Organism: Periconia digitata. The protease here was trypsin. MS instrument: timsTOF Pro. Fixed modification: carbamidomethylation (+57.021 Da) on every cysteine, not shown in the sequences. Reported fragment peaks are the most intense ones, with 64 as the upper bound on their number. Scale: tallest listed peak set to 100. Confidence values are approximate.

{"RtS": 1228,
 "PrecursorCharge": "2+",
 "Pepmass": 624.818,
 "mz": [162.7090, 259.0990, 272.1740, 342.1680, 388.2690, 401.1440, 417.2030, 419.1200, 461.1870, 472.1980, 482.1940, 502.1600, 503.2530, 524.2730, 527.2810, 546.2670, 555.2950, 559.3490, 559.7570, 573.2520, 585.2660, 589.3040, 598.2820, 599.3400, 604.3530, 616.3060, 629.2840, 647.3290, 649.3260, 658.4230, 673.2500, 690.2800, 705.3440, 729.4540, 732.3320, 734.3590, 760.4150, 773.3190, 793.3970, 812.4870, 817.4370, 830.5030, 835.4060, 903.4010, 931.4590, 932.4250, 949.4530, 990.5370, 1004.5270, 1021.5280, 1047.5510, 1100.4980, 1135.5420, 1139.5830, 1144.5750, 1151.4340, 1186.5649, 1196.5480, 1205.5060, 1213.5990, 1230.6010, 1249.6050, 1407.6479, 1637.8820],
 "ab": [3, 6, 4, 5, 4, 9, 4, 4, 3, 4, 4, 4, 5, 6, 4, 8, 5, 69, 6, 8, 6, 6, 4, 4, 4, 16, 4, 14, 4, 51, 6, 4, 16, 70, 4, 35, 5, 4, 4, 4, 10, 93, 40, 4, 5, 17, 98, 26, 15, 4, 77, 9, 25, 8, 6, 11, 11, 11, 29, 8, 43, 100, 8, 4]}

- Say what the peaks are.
  y5 at 559.3490, y6 +V at 658.4230, y7 +A at 729.4540, y8 +T at 830.5030, y9 +C at 990.5370, y10 +G at 1047.5510, y10++ at 524.2730, b3 +NSG at 259.0990, b7 at 690.2800, y8-H2O at 812.4870, b5-H2O at 502.1600, b7-NH3 at 673.2500, b8-H2O at 773.3190, prec-NH3++ at 616.3060

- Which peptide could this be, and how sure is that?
  NSGCTAVTAVLR
Est. probability: 99%